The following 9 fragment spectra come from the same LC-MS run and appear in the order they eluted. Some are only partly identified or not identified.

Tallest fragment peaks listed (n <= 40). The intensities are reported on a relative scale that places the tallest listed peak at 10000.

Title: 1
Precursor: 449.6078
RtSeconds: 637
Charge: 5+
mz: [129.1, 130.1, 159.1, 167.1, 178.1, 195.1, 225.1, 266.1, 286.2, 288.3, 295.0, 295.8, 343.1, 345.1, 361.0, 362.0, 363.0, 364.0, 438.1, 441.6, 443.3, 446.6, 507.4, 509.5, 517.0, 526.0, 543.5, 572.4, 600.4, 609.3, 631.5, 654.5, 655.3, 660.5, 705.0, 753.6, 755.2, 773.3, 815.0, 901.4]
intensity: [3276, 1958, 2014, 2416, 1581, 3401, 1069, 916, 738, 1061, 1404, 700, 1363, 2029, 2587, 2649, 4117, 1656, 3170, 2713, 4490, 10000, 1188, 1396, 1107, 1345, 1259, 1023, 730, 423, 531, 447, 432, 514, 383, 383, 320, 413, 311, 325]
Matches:
1) GHASGAHSNQHQMKEHSSWK | 0.99
Molecular formula: C93H138N34O30S; Mass error: -0.6 ppm
Explained peaks:
  129.1 y1-H2O
  159.1 imm(W)
  167.1 a2 or y2^2
  195.1 b2
  266.1 b3
  507.4 y4
  517.0 y8^2
  600.4 b7-H2O
  631.5 y16^3
  660.5 y17^3
  755.2 y6-H2O
  773.3 y6
  901.4 y7

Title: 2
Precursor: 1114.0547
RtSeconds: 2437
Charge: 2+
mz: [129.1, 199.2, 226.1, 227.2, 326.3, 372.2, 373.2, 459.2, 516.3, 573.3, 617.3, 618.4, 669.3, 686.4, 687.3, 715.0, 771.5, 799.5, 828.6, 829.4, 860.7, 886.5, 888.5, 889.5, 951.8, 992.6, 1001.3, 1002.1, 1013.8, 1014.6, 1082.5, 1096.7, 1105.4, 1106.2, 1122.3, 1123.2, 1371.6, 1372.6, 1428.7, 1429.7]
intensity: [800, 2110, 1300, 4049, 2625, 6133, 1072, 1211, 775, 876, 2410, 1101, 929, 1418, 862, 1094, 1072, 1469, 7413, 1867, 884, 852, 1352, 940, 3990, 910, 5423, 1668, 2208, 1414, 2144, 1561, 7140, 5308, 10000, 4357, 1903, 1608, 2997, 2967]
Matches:
1) LIVMDNLGPEQERDTGSPQK | 0.99
Molecular formula: C93H155N27O34S; Mass error: -0.1 ppm
Explained peaks:
  129.1 y1-H2O
  199.2 a2
  227.2 b2
  326.3 b3
  372.2 y3
  373.2 y3 iso1
  459.2 y4
  516.3 y5
  573.3 y10^2
  617.3 y6
  618.4 y6 iso1
  669.3 b6-NH3
  686.4 b6
  715.0 y13^2
  771.5 y14^2 or a7
  799.5 b7
  828.6 y15^2
  888.5 y8
  889.5 y8 iso1
  951.8 y17^2
  1001.3 y18^2
  1082.5 b10
  1105.4 prec-H2O^2
  1371.6 y12
  1372.6 y12 iso1
  1428.7 y13
  1429.7 y13 iso1

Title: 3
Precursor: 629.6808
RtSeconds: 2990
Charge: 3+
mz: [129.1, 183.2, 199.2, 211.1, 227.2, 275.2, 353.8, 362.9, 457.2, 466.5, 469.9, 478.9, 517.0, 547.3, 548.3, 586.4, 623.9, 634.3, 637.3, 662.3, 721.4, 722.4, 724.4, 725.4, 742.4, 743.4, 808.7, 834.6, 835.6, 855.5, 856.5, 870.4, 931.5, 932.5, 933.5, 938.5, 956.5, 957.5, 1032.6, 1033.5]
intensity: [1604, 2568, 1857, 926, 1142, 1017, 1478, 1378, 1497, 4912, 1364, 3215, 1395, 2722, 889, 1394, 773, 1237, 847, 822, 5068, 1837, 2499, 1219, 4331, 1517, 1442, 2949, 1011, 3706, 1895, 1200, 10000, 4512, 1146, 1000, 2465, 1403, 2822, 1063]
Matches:
1) KGLASPTSITPISSPLCSK | 0.90
Molecular formula: C82H143N21O27S; Mass error: +1.2 ppm
Explained peaks:
  129.1 y1-H2O
  457.2 b5
  466.5 y9^2
  469.9 b10-H2O^2
  478.9 b10^2
  517.0 y10^2
  547.3 y5
  548.3 y5 iso1
  623.9 prec-H2O^3
  634.3 y6
  637.3 b7-H2O
  662.3 b14-NH3^2 or b14-H2O^2
  721.4 y7
  722.4 y7 iso1
  724.4 b8-H2O
  742.4 b8
  743.4 b8 iso1
  834.6 y8
  835.6 y8 iso1
  855.5 b9
  856.5 b9 iso1
  931.5 y9
  932.5 y9 iso1
  956.5 b10
  957.5 b10 iso1
  1032.6 y10
  1033.5 y10 iso1

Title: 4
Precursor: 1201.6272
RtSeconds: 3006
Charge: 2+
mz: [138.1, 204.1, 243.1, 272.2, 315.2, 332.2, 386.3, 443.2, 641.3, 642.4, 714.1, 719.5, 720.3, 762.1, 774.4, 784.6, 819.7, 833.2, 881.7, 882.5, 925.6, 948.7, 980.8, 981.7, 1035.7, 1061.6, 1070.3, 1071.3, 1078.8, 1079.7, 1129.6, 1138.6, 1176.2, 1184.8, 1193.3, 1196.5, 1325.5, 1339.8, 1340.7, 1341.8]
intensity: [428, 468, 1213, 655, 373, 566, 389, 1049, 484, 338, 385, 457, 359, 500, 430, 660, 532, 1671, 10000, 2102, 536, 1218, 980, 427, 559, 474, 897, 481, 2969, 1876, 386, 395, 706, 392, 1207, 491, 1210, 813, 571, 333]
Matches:
1) SLNQPTPPPMPILSQSEAKNPR | 0.90
Molecular formula: C104H172N30O33S; Mass error: -1.1 ppm
Explained peaks:
  272.2 y2
  315.2 b3
  386.3 y3
  443.2 b4
  641.3 b6
  833.2 y15^2
  881.7 y16^2
  980.8 y18^2
  1129.6 y10
  1339.8 y12
  1340.7 y12 iso1

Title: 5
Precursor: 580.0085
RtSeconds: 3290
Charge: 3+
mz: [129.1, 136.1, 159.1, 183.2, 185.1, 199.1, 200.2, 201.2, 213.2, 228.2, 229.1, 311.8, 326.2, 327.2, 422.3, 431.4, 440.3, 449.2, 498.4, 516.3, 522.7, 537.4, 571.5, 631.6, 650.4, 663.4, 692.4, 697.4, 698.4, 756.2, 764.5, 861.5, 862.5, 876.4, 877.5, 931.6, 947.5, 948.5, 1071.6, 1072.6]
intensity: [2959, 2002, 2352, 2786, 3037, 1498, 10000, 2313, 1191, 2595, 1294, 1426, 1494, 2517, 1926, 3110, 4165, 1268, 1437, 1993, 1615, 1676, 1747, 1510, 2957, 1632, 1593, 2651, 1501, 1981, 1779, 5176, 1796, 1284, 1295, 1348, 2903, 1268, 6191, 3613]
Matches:
1) NLPTKIPLPTTLASGSK | 0.90
Molecular formula: C78H136N20O24; Mass error: +0.0 ppm
Explained peaks:
  129.1 y1-H2O
  200.2 a2
  228.2 b2
  422.3 y9-H2O^2
  431.4 y9^2
  449.2 y5
  650.4 b6-NH3
  663.4 y7
  756.2 y15^2
  764.5 y8 or b7
  861.5 y9
  862.5 y9 iso1
  877.5 b8
  1071.6 y11
  1072.6 y11 iso1

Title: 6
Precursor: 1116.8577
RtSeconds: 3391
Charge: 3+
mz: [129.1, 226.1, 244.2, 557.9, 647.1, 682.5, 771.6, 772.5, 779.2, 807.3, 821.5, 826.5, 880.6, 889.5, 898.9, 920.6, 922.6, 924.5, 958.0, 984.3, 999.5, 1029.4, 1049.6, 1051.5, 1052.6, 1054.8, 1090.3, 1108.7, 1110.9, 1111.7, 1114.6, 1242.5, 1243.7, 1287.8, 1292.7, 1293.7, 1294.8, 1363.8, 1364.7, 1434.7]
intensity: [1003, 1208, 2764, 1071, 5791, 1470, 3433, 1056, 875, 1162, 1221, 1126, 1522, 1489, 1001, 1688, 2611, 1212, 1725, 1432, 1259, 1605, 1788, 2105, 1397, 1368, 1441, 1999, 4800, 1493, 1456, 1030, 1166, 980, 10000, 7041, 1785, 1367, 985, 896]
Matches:
1) DSNTSYTETKDPSCGQEAAAPSGPQLQVLEPK | 0.90
Molecular formula: C140H222N38O55S; Mass error: +1.5 ppm
Explained peaks:
  129.1 y1-H2O
  226.1 y2-H2O
  244.2 y2
  647.1 y12^2
  682.5 y13^2
  826.5 y7
  922.6 b17^2
  958.0 b18^2
  999.5 b9
  1029.4 b20^2
  1049.6 y30^3
  1051.5 y9
  1052.6 y9 iso1
  1108.7 y10
  1110.9 prec-H2O^3
  1242.5 b11
  1292.7 y12
  1293.7 y12 iso1
  1363.8 y13
  1364.7 y13 iso1
  1434.7 y14

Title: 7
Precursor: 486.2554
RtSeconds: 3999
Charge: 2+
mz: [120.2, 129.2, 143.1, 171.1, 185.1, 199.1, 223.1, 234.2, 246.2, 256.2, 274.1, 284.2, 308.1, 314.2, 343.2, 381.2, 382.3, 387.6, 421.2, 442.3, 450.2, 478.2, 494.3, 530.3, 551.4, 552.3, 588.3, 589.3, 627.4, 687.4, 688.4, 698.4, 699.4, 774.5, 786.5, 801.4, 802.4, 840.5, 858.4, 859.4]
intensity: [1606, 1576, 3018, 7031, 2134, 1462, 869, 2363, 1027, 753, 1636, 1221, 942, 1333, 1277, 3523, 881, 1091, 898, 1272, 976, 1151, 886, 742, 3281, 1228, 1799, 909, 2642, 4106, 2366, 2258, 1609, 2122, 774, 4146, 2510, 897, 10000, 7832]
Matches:
1) LGCFGLFSK | 0.98
Molecular formula: C46H70N10O11S; Mass error: +1.7 ppm
Explained peaks:
  120.2 imm(F)
  129.2 y1-H2O
  143.1 a2
  171.1 b2
  234.2 y2
  246.2 a3
  256.2 b3-H2O
  274.1 b3
  381.2 y3
  382.3 y3 iso1
  421.2 b4
  450.2 a5
  478.2 b5
  494.3 y4
  551.4 y5
  552.3 y5 iso1
  698.4 y6
  801.4 y7
  802.4 y7 iso1
  840.5 y8-H2O
  858.4 y8

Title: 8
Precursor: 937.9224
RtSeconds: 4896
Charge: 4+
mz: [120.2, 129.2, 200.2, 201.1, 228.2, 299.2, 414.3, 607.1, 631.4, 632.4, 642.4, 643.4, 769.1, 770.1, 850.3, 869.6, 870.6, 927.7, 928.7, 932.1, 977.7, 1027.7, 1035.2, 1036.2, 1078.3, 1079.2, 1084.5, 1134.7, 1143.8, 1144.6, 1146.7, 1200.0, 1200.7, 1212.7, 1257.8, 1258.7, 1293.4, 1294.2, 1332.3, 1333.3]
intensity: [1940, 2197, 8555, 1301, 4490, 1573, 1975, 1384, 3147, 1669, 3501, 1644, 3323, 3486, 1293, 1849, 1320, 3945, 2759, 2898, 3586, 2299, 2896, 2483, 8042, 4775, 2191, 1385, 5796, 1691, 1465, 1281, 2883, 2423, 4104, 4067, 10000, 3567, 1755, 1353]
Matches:
1) ADTLKLPPTFFCGVCSDTDEDNGNGEDFQSELRK | 0.60
Explained peaks:
  120.2 imm(F)
  129.2 y1-H2O
  642.4 b6
  643.4 b6 iso1
  869.6 y15^2
  977.7 y17^2
  1035.2 y18^2
  1078.3 y19^2
  1084.5 b10

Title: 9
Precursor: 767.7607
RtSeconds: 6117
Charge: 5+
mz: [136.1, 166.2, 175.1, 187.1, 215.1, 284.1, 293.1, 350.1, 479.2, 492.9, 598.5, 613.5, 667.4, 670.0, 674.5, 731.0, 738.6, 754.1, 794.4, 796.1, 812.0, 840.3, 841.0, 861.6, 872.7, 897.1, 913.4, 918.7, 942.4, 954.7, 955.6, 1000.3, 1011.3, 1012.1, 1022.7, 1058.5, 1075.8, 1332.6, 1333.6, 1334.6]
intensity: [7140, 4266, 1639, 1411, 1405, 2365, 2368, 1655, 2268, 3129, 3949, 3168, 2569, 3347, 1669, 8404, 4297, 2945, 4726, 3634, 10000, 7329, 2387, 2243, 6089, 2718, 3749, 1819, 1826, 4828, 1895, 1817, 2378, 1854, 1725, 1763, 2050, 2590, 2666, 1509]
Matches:
1) ADYEIASKERDLFFELDAMDHLESFIAECDRR | 0.99
Molecular formula: C167H252N44O56S2; Mass error: +0.2 ppm
Explained peaks:
  136.1 imm(Y)
  166.2 y2^2
  175.1 y1
  187.1 b2
  350.1 b3
  479.2 b4
  613.5 y10^2
  670.0 y11^2
  674.5 y17^3
  738.6 y12^2
  796.1 y13^2
  861.6 y14^2
  897.1 y15^2
  954.7 y16^2
  1011.3 y17^2
  1058.5 y26^3
  1075.8 y18^2

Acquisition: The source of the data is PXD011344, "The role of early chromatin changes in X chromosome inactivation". Biological source: Mus musculus. Experimental condition: strain: TX1072 female embryonic stem cell line or derived clone; material: embryonic stem cell nuclear extract; extract: anti-FLAG immunoprecipitation, on-bead digest. The protease here was trypsin. Mass spectrometer Orbitrap Fusion, fragmentation HCD. MS2 resolution: low (0.5 m/z tolerance).